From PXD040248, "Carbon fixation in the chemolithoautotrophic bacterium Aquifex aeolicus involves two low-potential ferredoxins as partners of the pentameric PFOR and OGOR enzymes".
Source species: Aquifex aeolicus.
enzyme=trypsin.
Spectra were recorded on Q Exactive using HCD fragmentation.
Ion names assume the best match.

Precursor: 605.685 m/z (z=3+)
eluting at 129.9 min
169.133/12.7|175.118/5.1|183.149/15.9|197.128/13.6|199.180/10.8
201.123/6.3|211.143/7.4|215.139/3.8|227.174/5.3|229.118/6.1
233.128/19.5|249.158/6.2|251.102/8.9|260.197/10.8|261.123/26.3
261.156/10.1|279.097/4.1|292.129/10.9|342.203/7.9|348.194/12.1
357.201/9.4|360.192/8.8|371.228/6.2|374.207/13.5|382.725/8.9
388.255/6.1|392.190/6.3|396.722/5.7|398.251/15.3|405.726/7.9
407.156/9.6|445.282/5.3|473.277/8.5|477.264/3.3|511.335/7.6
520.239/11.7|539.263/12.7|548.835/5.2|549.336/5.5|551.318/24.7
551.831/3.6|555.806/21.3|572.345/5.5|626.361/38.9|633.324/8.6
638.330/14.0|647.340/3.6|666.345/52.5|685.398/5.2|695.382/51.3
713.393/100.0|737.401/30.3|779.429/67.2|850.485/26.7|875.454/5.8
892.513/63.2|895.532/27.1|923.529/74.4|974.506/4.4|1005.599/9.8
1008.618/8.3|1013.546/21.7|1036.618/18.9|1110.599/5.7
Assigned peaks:
y2+: 260.197
y3+: 388.255
y4+: 551.318
y5+: 666.345
y6+: 779.429
y7+: 892.513
y8+: 1005.599
y9++: 551.831
b3+: 398.251
b4+: 511.335
b5+: 626.361
b6+: 713.393
b6++: 357.201
b7++: 405.726
b8+: 923.529
b9+: 1036.618
y3-NH3+: 371.228
b6-H2O+: 695.382
b6-H2O++: 348.194
b7-H2O++: 396.722
a6+: 685.398
a8+: 895.532
a9+: 1008.618
internal PI-CO: 183.149
internal IL-CO: 199.180
internal ID-CO: 201.123
internal PI: 211.143
internal IL: 227.174
internal ID: 229.118
internal DY-CO: 251.102
internal DY: 279.097
internal YQ: 292.129
internal LLD: 342.203
internal DYQ: 407.156
internal LDYQ: 520.239
Ranking: {"RLQIDSPILLDYQLK": 0.99}
Chemical formula: C83H139N21O24
Share of listed intensity explained: 69%
Bonds covered: 11 of 14
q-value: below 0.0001
Protein match: Glutamate synthase [NADPH] large chain (gltB, O67512)
Taxon: Aquifex aeolicus
Order not shown by the fragments: R1-Q3, L14-K15